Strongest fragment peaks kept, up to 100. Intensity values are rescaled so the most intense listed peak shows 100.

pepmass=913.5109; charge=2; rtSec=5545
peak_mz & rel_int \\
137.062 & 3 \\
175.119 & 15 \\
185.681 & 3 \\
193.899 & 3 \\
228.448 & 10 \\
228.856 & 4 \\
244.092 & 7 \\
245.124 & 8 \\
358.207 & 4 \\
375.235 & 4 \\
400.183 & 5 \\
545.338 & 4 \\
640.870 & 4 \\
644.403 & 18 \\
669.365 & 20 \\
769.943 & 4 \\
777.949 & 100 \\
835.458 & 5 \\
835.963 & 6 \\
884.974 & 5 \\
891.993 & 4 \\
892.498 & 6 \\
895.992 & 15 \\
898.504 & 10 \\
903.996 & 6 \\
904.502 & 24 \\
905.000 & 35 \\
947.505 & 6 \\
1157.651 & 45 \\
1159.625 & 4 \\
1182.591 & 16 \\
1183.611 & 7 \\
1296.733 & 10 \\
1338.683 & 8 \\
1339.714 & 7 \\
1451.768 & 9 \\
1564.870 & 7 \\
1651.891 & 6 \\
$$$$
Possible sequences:
1. GVDQIRPLSSEVGILSR, probability 99%
Modified residues: none | Molecular formula: C78H136N24O26 | Theoretical neutral mass: 1825.0058 Da | Precursor error: +0.8 ppm | Share of listed intensity explained: 79% | Bonds covered: 11 of 16 | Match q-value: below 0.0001 | Protein: Polyribonucleotide nucleotidyltransferase (pnp, A0ABM5LWP3) | Residues: 321-337 | Organism: Bacillus atrophaeus | Neutral mass: 1825.007 Da
Annotation:
175.119 y1 +R
375.235 y3 +LS
545.338 y5 +GI
644.403 y6 +V
947.505 y9 +SSE
1157.651 y11 +PL
777.949 y14²⁺ +QIR
835.458 y15²⁺ +D
400.183 b4
669.365 b6 +IR
1182.591 b11
1338.683 b13 +VG
1451.768 b14 +I
1564.870 b15 +L
1651.891 b16 +S
245.124 y2-NH3
358.207 y3-NH3
1296.733 y12-NH3
904.502 parent-H2O²⁺
905.000 parent-NH3²⁺
244.092 int(DQ)
835.963 y15²⁺ 13C

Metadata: Organism of origin: Bacillus atrophaeus ATCC 9372. Sample details: strain: ATCC 9372; material: spores; extract: SDS-PAGE single band, trypsin digest. The protease used was trypsin. Spectra from Q Exactive HF.